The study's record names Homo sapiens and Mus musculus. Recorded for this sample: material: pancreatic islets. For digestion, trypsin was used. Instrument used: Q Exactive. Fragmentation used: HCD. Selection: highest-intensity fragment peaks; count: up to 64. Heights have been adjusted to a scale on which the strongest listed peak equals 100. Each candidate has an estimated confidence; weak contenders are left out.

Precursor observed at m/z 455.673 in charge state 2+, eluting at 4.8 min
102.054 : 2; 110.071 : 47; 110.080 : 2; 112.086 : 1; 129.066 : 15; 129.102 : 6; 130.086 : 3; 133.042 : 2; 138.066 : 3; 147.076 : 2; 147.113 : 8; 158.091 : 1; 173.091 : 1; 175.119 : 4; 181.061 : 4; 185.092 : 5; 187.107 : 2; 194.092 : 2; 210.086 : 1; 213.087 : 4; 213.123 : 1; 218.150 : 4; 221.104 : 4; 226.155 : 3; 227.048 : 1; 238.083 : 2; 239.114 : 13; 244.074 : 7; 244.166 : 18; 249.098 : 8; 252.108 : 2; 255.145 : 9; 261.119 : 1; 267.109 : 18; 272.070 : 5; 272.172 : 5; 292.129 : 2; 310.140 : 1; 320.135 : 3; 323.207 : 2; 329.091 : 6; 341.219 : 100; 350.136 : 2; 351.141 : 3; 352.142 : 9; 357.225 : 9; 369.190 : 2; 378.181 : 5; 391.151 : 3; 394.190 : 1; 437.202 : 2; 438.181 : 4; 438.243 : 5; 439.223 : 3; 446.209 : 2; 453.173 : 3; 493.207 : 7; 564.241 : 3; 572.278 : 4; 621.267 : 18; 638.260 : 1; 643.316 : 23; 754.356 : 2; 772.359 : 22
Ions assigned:
a1: 102.054
y1-H2O: 129.102
y1-NH3: 130.086
Imm-C(cam): 133.042
y1: 147.113
y2: 218.150
b2-H2O: 272.070
b3-H2O: 329.091
y3: 378.181
y7²⁺: 391.151
y4: 493.207
y5: 564.241
y6: 621.267
Peptide candidates:
- EC(cam)GADC(cam)AK: 0.90
Explained intensity: 15%; Bond coverage: 7 of 7; Observed mass: 909.331 Da; Residues the ladder does not order: none
Likely interfering peptide: HEADANPR (2+, m/z 455.21): y1 175.119, b2 267.109, y2 272.172, b4 453.173, y5 572.278, y6 643.316, y7 772.359